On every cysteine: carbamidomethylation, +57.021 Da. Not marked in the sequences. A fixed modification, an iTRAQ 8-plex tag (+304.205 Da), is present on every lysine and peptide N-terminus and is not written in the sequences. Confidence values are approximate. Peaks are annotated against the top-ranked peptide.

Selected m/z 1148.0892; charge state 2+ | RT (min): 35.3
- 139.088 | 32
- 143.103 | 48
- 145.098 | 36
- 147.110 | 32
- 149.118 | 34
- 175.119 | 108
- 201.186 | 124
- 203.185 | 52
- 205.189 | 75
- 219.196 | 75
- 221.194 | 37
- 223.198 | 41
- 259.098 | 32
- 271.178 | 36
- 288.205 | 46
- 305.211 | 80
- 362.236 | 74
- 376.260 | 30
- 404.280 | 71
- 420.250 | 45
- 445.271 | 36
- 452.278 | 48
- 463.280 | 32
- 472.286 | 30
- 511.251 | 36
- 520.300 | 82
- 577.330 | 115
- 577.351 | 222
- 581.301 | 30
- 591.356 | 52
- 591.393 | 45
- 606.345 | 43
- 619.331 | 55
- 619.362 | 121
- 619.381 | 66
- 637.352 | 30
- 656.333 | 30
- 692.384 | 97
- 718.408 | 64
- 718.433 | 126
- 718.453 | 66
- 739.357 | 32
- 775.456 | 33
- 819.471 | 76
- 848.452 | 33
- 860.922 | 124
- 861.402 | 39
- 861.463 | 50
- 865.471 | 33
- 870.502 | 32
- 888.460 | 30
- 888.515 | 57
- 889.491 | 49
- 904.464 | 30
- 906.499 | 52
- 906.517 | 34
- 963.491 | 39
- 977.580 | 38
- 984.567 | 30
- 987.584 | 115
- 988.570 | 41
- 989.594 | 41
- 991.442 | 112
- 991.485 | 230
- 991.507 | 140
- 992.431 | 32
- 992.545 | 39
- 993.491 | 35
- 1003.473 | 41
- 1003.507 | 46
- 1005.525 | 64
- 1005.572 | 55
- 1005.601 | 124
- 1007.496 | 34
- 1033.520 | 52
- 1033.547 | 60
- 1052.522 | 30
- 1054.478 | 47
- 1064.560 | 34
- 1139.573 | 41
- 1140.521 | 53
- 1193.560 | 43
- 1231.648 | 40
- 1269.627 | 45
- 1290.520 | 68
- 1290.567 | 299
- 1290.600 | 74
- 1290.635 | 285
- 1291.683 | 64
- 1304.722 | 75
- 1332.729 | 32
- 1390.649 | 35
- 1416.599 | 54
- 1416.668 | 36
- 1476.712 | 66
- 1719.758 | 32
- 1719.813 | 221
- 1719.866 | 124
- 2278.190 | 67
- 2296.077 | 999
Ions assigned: 175.119 [y1+] | 271.178 [y2-NH3+] | 288.205 [y2+] | 362.236 [b1+] | 445.271 [b2-H2O+] | 463.280 [b2+] | 520.300 [b3+] | 577.351 [y5+] | 619.381 [b4+] | 692.384 [y6+] | 718.433 [b5+] | 888.460 [y17++] | 888.515 [b7-H2O+] | 904.464 [y8+] | 906.517 [b7+] | 987.584 [b8-H2O+] | 991.485 [y9+] | 1005.601 [b8+] | 1139.573 [p-NH3++] | 1193.560 [y11+] | 1290.600 [y12+] | 1304.722 [b11+] | 1476.712 [y14+]
Putative IDs:
- GTGVVTSVPSDSPDDFAALR (confidence 99%)
Mods: only the fixed ones | Monoisotopic mass: 2294.1697 Da | Precursor error: -2.6 ppm | Intensity explained: 25% | Bond coverage: 15 of 19 | Protein: leucine--tRNA ligase (LARS1, A0ABI7Y1U2) | Order not fixed by the main ion series: S10-D11, P13-D14, F16-A18

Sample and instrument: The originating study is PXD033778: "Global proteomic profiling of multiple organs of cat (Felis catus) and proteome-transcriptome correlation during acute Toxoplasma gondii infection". Organism of origin: Felis catus. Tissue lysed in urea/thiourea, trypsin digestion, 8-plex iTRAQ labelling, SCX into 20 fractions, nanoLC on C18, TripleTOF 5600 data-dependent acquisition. Sample conditions: time: 7 days post-infection. Proteolytic enzyme: trypsin. The instrument in this experiment was TripleTOF 5600.